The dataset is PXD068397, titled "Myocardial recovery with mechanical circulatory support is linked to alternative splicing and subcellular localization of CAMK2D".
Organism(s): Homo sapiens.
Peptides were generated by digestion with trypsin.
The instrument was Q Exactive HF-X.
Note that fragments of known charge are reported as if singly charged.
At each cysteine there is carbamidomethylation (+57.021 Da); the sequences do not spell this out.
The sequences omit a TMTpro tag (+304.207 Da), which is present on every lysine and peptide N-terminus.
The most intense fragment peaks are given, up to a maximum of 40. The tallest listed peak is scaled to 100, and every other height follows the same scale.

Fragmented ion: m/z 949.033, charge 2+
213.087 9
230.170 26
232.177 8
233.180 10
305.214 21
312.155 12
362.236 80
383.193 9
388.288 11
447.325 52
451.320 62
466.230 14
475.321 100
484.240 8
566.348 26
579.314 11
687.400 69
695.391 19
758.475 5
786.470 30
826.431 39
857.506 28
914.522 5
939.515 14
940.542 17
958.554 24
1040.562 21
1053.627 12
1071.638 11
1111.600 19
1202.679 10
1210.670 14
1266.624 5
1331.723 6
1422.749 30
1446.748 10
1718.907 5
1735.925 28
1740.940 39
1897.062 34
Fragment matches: 213.087 int. PD | 305.214 cleaved tag | 312.155 int. PDV | 362.236 b1 | 383.193 int. PDVA | 447.325 a2 | 451.320 y1 | 475.321 b2 | 484.240 int. PDVAT | 566.348 y2 | 687.400 b4 | 695.391 y3 | 758.475 a5 | 786.470 b5 | 826.431 y4 | 857.506 b6 | 939.515 y5 | 940.542 b7-H2O | 958.554 b7 | 1040.562 y6 | 1053.627 b8-H2O | 1071.638 b8 | 1111.600 y7 | 1202.679 b9 | 1210.670 y8 | 1331.723 b10 | 1422.749 y10 | 1446.748 b11 | 1897.062 parent
Interpretation: GLPDVATIMEDK 0.99
PTMs: only the fixed ones
Monoisotopic mass: 1896.0523 Da
Explained intensity: 83%
Bonds covered: 10 of 11
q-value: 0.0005
Protein's organism: Homo sapiens
Neutral mass: 1896.051 Da
Stretches of unproven order: P3-D4